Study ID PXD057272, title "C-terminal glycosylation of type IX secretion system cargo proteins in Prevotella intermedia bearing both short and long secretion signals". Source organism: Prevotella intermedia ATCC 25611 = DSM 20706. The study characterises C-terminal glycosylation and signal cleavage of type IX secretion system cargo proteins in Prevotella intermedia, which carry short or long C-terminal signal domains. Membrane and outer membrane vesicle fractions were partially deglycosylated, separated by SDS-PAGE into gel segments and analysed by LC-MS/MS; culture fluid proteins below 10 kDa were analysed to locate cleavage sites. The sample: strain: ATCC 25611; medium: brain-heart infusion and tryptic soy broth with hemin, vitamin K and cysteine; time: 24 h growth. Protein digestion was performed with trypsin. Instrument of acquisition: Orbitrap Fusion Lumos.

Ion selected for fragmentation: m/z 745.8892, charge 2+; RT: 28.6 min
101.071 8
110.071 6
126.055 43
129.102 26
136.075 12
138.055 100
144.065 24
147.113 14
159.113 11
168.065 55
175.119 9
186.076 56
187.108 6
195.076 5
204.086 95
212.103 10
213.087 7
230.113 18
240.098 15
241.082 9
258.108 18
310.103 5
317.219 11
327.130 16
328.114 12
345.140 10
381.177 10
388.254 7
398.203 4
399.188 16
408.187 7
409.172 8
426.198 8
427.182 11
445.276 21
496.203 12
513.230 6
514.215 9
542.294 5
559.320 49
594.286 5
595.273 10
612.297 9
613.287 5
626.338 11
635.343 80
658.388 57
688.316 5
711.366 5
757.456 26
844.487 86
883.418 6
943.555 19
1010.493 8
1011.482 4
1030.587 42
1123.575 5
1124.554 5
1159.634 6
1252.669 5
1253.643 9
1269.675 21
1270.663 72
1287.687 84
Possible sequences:
* QESVSVVNGAGLK and O-linked sugar of composition HexNAc1 (+203.079 Da), position not fixed by the fragments 90%
Observed mass: 1489.764 Da
Peaks accounted for: a1+ (101.071); y1-H2O+ (129.102); HexNAc fragment oxonium (138.055); HexNAc fragment oxonium (144.065); y1+ (147.113); internal SV-CO (159.113); HexNAc-2H2O oxonium (168.065); HexNAc-H2O oxonium (186.076); internal SV (187.108); HexNAc oxonium (204.086); a2+ (230.113); b2-H2O+ (240.098); b2-NH3+ (241.082); b2+ (258.108); y3+ (317.219); b3-H2O+ (327.130); b3-NH3+ (328.114); b3+ (345.140); y4+ (388.254); b4-H2O+ (426.198); b4-NH3+ (427.182); y5+ (445.276); b5-H2O+ (513.230); b5-NH3+ (514.215); y6-NH3+ (542.294); y6+ (559.320); b6-H2O+ (612.297); b6-NH3+ (613.287); y7+ (658.388); b7-H2O+ (711.366); y8+ (757.456); y9+ (844.487); b9-NH3+ (883.418); y10+ (943.555); b11-H2O+ (1010.493); b11-NH3+ (1011.482); y11+ (1030.587); b12-H2O+ (1123.575); b12-NH3+ (1124.554); y12+ (1159.634); Y0+ (1287.687)